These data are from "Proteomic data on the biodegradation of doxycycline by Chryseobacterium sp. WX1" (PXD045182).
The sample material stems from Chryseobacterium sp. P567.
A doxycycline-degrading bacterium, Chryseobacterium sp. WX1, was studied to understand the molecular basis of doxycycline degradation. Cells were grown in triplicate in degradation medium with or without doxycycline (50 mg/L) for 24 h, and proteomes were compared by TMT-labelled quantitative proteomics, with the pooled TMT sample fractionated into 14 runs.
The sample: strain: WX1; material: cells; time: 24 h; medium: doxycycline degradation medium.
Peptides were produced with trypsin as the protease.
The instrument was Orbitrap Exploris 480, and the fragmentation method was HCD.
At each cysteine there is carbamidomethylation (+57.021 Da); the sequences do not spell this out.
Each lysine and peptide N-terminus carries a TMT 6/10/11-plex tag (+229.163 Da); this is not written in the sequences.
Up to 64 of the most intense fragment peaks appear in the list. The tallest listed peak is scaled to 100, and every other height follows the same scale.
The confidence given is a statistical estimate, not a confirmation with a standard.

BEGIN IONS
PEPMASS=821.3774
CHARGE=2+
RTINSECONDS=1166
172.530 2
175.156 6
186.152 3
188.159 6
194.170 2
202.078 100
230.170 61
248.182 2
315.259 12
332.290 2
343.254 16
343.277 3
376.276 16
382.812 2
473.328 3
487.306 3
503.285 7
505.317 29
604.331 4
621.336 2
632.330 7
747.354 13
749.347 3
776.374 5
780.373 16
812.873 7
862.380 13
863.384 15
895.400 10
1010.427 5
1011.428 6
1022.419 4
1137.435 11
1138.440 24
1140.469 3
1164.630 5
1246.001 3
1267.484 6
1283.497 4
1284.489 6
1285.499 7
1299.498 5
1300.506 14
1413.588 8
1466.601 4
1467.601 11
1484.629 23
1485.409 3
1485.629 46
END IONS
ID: LCEDDCDEK
Assignment confidence: 99%
Other candidates: none found
Modifications: only the fixed ones
Formula: C60[13C]8H110N14[15N]2O26S2
Theoretical neutral mass: 1640.7428 Da
Matched intensity: 43%
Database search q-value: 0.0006
Residues the ladder does not order: none
Identified fragments:
230.170	intact tag
315.259	a1
343.254	b1
376.276	y1
487.306	y2-H2O
503.285	b2
505.317	y2
604.331	a3
632.330	b3
747.354	b4
780.373	y4
812.873	prec-NH3++
862.380	b5
895.400	y5
1010.427	y6
1011.428	y6 isotope
1022.419	b6
1137.435	b7
1299.498	y8